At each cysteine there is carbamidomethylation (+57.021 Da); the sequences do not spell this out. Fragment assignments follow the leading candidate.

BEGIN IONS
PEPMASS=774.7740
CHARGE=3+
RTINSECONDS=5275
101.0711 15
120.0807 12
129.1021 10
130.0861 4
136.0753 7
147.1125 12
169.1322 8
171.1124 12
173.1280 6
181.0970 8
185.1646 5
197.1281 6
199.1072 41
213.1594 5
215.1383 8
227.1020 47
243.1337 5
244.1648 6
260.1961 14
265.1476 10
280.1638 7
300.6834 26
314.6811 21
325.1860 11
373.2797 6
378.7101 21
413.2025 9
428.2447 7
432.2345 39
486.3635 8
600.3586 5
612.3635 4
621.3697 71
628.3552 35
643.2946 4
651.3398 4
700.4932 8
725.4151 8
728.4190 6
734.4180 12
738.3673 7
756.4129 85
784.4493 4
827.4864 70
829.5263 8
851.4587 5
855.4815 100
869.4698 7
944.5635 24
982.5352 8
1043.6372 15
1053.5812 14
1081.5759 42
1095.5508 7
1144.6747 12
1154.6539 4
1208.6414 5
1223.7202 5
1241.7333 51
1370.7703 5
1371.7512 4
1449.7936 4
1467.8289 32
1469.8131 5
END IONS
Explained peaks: [(101.0711, "Q immonium"), (120.0807, "F immonium"), (129.1021, "y1-H2O"), (130.0861, "y1-NH3"), (147.1125, "y1"), (169.1322, "int(PV-CO)"), (171.1124, "int(PT-CO)"), (181.0970, "int(PT-H2O)"), (197.1281, "int(PV)"), (199.1072, "int(PT)"), (215.1383, "int(TI)"), (227.1020, "int(PE)"), (260.1961, "y2"), (265.1476, "b4++"), (314.6811, "b5++"), (325.1860, "int(QPV)"), (373.2797, "y3"), (378.7101, "b6++"), (413.2025, "int(PTVD)"), (428.2447, "b7++"), (432.2345, "b3"), (486.3635, "y4"), (600.3586, "a5"), (612.3635, "y11-H2O++"), (621.3697, "y11++"), (628.3552, "b5"), (643.2946, "int(PTVDET)"), (700.4932, "y6"), (725.4151, "y13-H2O++"), (728.4190, "a6"), (734.4180, "y13++"), (756.4129, "b6"), (827.4864, "a7"), (855.4815, "b7"), (944.5635, "y8"), (1043.6372, "y9"), (1053.5812, "a9"), (1081.5759, "b9"), (1144.6747, "y10"), (1223.7202, "y11-H2O"), (1241.7333, "y11"), (1370.7703, "y12"), (1467.8289, "y13")]
Proposed sequence: RFQPVQVPEPTVDETILILK
ID confidence: high, 99%
Runners-up: nothing close
Elemental formula: C107H176N26O31 | Theoretical neutral mass: 2321.2995 Da | Precursor error: +0.3 ppm | Share of listed intensity explained: 87% | Bonds covered: 15 of 19 | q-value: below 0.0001 | Observed mass: 2321.300 Da

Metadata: Species of origin: Marchantia polymorpha. The protease used was trypsin. Measured on Q Exactive Plus (HCD).